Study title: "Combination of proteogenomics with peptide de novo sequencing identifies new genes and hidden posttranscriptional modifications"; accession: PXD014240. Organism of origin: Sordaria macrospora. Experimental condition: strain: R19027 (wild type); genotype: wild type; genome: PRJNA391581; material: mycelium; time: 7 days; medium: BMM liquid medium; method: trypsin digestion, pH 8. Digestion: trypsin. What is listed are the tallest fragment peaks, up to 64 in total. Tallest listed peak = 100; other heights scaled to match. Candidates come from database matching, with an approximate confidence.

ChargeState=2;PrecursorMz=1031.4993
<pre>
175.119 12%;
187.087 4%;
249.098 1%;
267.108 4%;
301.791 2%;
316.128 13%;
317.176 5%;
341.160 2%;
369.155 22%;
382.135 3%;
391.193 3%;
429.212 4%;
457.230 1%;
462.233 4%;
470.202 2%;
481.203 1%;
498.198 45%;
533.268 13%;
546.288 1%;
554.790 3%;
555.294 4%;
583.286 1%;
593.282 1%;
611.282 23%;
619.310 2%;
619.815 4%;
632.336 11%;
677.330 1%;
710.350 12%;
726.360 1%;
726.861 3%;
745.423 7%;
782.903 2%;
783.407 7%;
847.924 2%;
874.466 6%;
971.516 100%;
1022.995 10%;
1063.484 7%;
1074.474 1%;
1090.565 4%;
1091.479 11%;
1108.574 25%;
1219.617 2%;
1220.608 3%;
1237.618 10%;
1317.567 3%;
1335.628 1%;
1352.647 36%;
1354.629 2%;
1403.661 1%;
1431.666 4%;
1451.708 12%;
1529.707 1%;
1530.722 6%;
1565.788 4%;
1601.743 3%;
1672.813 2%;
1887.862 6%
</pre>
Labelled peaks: y1 = 175.119, y3 = 391.193, y4 = 462.233, y5 = 533.268, y6 = 632.336, y7 = 745.423, y8 = 874.466, y9 = 971.516, y10 = 1108.574, y10²⁺ = 554.790, y11 = 1237.618, y11²⁺ = 619.310, y12 = 1352.647, y13 = 1451.708, y13²⁺ = 726.360, y14²⁺ = 782.903, b3 = 369.155, b4 = 498.198, b5 = 611.282, b6 = 710.350, b9 = 1091.479, b11 = 1317.567, b17 = 1887.862, y10-H2O = 1090.565, y11-H2O = 1219.617, y12-NH3 = 1335.628, a3 = 341.160, a4 = 470.202, a5 = 583.286, a9 = 1063.484, EH-H2O internal = 249.098, EH internal = 267.108, WE internal = 316.128, DEH internal = 382.135, WEL internal = 429.212, ELVD internal = 457.230, VDEH internal = 481.203
Plausible peptides:
1. [Gln->pyro-Glu]-QAWELVDEHPEIVAATDR [very high]
Modified residues: cyclisation to pyroglutamate on the N-terminus | Chemical formula: C91H136N24O31 | Theoretical neutral mass: 2060.9803 Da | Cleavages seen: 14 of 17 | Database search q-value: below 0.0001 | Source protein: Vps41 beta-propeller domain-containing protein (SMACR_07507, A0A8S8ZB61) | Position in protein: 697-714 | Organism: Sordaria macrospora